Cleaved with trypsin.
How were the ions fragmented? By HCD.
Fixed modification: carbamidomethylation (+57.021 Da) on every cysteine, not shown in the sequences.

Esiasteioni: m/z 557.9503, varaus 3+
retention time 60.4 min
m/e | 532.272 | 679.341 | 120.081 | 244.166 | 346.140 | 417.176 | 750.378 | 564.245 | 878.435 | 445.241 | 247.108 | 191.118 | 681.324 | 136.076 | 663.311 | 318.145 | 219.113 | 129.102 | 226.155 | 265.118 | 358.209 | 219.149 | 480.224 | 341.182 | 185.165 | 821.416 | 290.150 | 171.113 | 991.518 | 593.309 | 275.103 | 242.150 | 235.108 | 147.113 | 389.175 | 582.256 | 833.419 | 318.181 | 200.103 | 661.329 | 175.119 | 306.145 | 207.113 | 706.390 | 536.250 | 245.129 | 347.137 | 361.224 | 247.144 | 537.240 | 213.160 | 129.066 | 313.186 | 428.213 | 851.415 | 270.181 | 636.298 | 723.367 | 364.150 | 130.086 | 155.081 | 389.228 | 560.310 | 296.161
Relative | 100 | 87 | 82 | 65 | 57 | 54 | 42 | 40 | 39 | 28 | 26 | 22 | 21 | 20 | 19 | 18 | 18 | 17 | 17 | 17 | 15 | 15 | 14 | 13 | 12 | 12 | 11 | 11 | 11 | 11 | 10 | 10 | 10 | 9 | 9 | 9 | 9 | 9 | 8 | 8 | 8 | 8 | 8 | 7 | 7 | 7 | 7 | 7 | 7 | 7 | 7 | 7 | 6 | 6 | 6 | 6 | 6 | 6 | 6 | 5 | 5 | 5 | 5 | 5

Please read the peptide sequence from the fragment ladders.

The precursor sits at m/z 557.9503 with charge 3+, so the neutral mass is 1670.829 Da.

In the y series, reading runs from the C-terminus and begins at water plus a proton (19.018):
y1 147.113: +128.095 = K
y2 244.166: +97.053 = P
y3 358.209: +114.043 = N
y4 445.241: +87.032 = S
y5 532.272: +87.031 = S
y6 679.341: +147.069 = F
y7 750.378: +71.037 = A
y8 821.416: +71.038 = A
y9 878.435: +57.019 = G
y10 991.518: +113.083 = L/I
What remains between the final y ion and the whole peptide (MH+)? 680.32 = a gap, left open

We read the b series from the N-terminus, starting from a proton (1.007):
b 364.150: +363.143 = a gap, left open
b 582.256: +218.106 = perhaps A + F (order unknown)
b 681.324: +99.068 = V

These singly charged ions give only part of the sequence: (363.143 Da)(218.106 Da)VLGAAFSSNPK. I and L are not distinguished.

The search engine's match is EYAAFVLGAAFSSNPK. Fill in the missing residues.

363.143 = EYA (calculated 363.143)
218.106 = AF (calculated 218.106)
Its calculated mass is 1670.830 Da, and the precursor gives 1670.829.

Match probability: 0.99
Peak labels:
y5	532.27
y6	679.34
Imm-F	120.08
y2	244.17
b3-H2O	346.14
b4-H2O	417.18
y7	750.38
b5-H2O	564.25
y9	878.44
y4	445.24
internal-AF-CO	191.12
b6	681.32
Imm-Y	136.08
b6-H2O	663.31
internal-AF	219.11
y1-H2O	129.10
y2-H2O	226.16
a2	265.12
y3	358.21
internal-FV-CO	219.15
y3-NH3	341.18
internal-VL-CO	185.17
y8	821.42
internal-AAF	290.15
internal-LG	171.11
y10	991.52
b2-H2O	275.10
internal-LGA	242.15
internal-YA	235.11
y1	147.11
b5	582.26
b8-H2O	833.42
internal-AFV	318.18
internal-GAA	200.10
y6-H2O	661.33
internal-YAA	306.15
internal-YA-CO	207.11
internal-FV	247.14
internal-VL	213.16
internal-GA	129.07
internal-LGAA	313.19
y4-NH3	428.21
internal-VLG	270.18
b3	364.15
y1-NH3	130.09